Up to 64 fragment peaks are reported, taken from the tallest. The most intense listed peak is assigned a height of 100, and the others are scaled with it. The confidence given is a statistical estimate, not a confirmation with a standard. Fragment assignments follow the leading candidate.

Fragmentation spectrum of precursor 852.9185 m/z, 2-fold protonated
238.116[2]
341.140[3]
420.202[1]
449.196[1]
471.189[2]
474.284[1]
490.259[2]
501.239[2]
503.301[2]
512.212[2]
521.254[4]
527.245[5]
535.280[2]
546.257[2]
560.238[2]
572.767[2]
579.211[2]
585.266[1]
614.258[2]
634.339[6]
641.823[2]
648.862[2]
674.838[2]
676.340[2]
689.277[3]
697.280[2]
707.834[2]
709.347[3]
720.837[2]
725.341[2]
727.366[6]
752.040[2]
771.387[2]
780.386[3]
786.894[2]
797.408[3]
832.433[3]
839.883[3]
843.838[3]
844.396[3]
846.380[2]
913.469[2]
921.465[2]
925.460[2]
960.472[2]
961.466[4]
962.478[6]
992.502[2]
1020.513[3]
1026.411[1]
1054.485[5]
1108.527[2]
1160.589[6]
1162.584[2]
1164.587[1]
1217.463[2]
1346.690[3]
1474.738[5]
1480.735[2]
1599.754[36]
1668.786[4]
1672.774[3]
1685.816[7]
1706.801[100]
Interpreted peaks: 420.202: y4 | 521.254: y5 | 634.339: y6 | 797.408: y7 | 960.472: y8 | 1160.589: y10 | 1346.690: y11 | 1474.738: y12 | 780.386: y7-NH3 | 341.140: b3-H2O | 527.245: b4-H2O | 727.366: b6-H2O | 1054.485: b8-NH3 | 844.396: p-NH3²⁺
Sequences that fit:
1. ETQK[+58.0055]SIYYITGESK [more likely than not, 75%]
Observed mass: 1703.822 Da

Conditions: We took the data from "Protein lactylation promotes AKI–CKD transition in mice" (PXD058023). Species of origin: Mus musculus. Protease used: trypsin. Measured on timsTOF Pro. Multiply charged fragments may be listed at their singly charged m/z, since the data were charge-deconvoluted.